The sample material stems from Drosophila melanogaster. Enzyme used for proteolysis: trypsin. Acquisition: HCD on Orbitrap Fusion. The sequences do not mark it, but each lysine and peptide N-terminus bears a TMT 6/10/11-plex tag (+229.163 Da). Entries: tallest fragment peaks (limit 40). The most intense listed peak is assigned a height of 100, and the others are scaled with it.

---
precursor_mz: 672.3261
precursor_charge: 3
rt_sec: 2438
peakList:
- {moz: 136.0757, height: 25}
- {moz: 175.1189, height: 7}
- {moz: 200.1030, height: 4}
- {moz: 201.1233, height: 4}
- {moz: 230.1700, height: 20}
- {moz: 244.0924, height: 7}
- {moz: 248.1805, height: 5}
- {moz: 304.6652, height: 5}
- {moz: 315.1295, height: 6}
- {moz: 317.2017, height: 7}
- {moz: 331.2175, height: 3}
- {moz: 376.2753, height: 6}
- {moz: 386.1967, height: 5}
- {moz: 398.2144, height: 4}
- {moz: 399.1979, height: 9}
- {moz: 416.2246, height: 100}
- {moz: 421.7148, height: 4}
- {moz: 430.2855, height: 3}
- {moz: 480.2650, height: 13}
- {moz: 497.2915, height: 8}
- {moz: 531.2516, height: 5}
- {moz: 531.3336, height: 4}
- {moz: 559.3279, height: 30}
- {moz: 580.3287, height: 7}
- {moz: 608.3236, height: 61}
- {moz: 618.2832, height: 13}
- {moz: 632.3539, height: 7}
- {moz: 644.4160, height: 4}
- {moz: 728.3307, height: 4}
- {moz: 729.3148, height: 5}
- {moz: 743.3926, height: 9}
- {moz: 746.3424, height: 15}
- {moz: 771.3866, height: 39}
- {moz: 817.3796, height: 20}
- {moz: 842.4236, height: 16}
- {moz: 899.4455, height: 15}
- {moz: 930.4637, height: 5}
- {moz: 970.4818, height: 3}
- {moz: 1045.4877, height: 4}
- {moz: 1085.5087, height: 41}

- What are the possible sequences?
  SYQYAGADLAQSDPSGR
Confidence in the match: high

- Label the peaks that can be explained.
  416.22 -> y4, 608.32 -> b3, 1085.51 -> b8, 771.39 -> b4, 136.08 -> immonium Y, 230.17 -> cleaved tag, 817.38 -> y8, 842.42 -> b5, 746.34 -> y7, 899.45 -> b6, 480.27 -> b2, 618.28 -> y6, 399.20 -> y4-NH3, 743.39 -> a4, 580.33 -> a3, 317.20 -> b1, 175.12 -> y1, 244.09 -> internal-GAD, 315.13 -> internal-AGAD, 729.31 -> y7-NH3, 930.46 -> y9, 531.25 -> y5, 398.21 -> y4-H2O, 200.10 -> y4-NH3^2, 1045.49 -> y10, 728.33 -> y7-H2O, 970.48 -> b7